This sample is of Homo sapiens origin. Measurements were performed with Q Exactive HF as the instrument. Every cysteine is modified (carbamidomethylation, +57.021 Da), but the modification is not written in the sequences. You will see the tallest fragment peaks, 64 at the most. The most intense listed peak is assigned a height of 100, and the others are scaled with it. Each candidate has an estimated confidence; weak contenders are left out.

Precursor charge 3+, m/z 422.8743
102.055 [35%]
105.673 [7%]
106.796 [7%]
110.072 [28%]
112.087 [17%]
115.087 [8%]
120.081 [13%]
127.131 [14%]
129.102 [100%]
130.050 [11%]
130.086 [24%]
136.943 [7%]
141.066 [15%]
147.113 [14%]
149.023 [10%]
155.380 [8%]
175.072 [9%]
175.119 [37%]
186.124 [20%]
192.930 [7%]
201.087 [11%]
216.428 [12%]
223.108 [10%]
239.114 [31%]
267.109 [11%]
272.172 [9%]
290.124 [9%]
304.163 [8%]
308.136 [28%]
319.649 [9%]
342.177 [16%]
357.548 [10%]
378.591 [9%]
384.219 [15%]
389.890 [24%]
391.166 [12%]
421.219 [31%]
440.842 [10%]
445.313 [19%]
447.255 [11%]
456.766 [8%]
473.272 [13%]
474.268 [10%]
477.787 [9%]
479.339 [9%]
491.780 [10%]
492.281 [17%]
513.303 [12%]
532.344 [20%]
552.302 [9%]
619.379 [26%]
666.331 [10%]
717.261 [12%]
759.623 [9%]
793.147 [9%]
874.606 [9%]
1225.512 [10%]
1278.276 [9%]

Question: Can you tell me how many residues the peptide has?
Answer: 11 amino acid residues.

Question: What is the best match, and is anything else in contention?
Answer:
* THS(+79.97)IESSGKLK (95%)

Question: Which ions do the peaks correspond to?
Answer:
147.113 → y1
445.313 → y4
532.344 → y5
619.379 → y6
239.114 → b2
129.102 → y1-H2O
130.086 → y1-NH3
308.136 → b3-H3PO4
421.219 → b4-H3PO4
717.261 → b6-H2O
102.055 → immonium E
110.072 → immonium H

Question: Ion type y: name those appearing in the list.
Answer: y1, y4, y5 and y6.

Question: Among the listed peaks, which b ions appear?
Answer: b2.

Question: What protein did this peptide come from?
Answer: Dual specificity mitogen-activated protein kinase kinase 4 (MAP2K4, P45985), residues 78 to 88.

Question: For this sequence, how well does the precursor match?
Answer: The theoretical m/z is 422.8745, which gives an error of -0.5 ppm.